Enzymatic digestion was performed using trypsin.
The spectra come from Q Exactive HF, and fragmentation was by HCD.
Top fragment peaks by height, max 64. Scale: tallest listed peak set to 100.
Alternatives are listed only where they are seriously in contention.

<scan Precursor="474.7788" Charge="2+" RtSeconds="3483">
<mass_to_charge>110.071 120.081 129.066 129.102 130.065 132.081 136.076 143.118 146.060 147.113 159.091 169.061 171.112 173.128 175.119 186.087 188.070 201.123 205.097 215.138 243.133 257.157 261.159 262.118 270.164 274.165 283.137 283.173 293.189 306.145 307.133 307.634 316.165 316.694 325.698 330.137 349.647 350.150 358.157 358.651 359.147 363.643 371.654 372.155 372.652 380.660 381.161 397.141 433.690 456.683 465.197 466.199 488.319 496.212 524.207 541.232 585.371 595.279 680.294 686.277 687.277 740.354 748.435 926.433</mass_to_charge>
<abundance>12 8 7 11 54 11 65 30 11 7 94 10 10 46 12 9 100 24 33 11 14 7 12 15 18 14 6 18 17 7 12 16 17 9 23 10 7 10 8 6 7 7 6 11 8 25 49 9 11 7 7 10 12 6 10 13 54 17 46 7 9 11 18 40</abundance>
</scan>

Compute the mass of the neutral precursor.
That works out to 947.543 Da: (m/z − 1.00728) × 2.

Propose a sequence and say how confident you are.
1. SLYPSIIR | 95%

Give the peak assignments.
136.076 = imm(Y); 585.371 = y5; 173.128 = a2; 201.123 = b2; 748.435 = y6; 293.189 = y5++; 488.319 = y4; 175.119 = y1

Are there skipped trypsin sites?
There are none.

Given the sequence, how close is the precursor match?
Using the theoretical m/z of 474.7793, one obtains an error of -1.0 ppm.

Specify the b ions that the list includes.
b2.